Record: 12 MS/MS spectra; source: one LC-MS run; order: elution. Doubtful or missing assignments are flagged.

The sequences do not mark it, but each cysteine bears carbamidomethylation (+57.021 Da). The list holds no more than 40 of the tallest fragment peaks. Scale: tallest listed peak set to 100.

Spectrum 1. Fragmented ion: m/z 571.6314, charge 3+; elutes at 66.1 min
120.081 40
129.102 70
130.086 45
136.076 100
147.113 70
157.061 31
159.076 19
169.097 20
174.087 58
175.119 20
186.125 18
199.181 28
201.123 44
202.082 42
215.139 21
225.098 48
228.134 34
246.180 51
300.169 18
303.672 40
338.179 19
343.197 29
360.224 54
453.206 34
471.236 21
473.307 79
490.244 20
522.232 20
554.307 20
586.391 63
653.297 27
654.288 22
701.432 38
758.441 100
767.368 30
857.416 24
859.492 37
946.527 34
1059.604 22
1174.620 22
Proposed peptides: no peptide assigned

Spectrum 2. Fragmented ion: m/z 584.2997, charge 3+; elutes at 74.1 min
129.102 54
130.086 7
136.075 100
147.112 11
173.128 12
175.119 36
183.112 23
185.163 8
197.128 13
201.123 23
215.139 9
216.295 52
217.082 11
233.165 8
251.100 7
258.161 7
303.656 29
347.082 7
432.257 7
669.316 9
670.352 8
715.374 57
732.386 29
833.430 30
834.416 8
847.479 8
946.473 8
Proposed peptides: unknown

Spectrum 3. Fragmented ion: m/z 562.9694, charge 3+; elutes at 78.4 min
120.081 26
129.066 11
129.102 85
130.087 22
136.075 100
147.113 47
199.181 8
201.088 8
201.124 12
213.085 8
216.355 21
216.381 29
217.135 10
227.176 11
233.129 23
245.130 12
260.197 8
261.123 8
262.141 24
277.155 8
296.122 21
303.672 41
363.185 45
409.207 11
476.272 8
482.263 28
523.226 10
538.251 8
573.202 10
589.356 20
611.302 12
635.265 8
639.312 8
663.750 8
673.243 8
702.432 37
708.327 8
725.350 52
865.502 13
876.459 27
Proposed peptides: no reliable match

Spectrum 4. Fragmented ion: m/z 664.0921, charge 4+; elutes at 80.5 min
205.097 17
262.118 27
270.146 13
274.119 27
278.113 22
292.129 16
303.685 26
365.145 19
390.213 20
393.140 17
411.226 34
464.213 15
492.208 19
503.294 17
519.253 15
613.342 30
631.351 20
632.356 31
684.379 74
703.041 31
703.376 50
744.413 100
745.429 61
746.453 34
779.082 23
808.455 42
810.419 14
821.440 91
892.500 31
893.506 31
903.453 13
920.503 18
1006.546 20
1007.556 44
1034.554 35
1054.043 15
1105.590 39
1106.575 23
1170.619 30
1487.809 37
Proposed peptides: unidentified

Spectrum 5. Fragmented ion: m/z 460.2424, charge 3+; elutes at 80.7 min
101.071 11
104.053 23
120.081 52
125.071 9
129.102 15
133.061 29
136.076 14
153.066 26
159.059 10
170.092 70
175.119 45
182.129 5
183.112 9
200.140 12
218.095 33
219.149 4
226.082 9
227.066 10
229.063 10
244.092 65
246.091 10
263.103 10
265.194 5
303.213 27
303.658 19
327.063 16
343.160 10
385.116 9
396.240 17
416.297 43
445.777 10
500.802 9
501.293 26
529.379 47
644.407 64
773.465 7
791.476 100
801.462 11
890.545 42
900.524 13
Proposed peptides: no peptide assigned

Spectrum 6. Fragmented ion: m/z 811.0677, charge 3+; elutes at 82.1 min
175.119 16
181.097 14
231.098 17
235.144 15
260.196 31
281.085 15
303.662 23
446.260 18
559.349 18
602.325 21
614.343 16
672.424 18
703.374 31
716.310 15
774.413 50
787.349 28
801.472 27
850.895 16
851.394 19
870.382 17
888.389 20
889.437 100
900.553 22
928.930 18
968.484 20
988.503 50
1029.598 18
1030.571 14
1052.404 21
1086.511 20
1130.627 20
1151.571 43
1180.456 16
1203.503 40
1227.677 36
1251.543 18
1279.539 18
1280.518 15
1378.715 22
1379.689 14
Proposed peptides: unknown

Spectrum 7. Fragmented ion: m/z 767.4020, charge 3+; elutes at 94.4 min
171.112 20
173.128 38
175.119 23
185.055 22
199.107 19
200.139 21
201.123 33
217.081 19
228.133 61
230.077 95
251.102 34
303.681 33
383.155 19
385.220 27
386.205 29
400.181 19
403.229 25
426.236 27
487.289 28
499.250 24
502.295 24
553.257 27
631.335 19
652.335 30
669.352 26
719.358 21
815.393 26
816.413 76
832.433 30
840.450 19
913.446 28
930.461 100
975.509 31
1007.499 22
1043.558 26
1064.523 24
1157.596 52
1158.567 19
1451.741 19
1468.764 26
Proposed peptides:
  TQIAQIVKNGWDNLPICMAK (confidence 50%)
What each peak is: 200.139 is y2-H2O | 201.123 is y2-NH3 | 669.352 is b12-NH3²⁺ | 719.358 is y6 | 832.433 is y7 | 1451.741 is b13-NH3 | 1468.764 is b13

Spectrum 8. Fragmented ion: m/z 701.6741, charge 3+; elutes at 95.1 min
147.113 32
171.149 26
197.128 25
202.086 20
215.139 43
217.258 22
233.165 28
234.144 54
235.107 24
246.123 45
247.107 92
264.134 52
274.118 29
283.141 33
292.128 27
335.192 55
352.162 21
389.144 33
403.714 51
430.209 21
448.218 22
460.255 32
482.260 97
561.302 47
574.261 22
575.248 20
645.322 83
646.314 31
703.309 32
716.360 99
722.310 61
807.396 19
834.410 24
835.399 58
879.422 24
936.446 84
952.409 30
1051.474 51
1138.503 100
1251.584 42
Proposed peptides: no confident match

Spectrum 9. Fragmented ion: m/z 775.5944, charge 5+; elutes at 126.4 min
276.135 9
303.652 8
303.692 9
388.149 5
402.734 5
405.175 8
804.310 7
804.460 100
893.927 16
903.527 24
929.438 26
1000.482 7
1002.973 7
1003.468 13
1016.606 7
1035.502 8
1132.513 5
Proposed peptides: no confident match

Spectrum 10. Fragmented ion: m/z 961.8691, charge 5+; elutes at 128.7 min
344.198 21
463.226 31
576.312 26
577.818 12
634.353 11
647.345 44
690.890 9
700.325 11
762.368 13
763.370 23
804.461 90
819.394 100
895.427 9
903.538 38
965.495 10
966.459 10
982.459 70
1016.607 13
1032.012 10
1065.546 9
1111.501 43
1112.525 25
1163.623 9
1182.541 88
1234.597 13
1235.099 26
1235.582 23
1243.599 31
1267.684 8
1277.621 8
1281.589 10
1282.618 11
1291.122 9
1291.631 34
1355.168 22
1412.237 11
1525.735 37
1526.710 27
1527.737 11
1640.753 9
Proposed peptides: no confident match

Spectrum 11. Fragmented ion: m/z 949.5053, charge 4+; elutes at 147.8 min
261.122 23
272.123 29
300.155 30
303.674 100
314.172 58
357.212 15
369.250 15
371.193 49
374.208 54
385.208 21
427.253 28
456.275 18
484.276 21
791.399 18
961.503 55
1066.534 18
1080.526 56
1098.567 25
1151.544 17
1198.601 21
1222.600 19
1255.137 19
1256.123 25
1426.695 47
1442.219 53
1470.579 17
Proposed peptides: unassigned

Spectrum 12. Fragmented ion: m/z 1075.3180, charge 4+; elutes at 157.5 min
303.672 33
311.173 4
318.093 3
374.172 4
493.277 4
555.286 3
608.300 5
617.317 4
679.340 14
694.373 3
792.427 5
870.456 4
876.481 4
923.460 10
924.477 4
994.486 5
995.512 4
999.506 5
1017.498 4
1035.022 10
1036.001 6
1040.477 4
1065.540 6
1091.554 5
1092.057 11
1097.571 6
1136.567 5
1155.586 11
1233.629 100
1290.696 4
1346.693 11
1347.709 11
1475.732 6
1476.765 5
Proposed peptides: no confident match

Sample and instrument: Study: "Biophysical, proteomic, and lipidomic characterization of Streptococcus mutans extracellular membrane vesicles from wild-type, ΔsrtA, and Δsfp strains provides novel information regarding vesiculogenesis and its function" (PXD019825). The sample was prepared from Streptococcus mutans serotype C. Recorded for this sample: material: cytoplasmic membrane; medium: Terleckyj defined medium; genotype: wild type. Digestion: trypsin. Analysis was carried out on Q Exactive HF.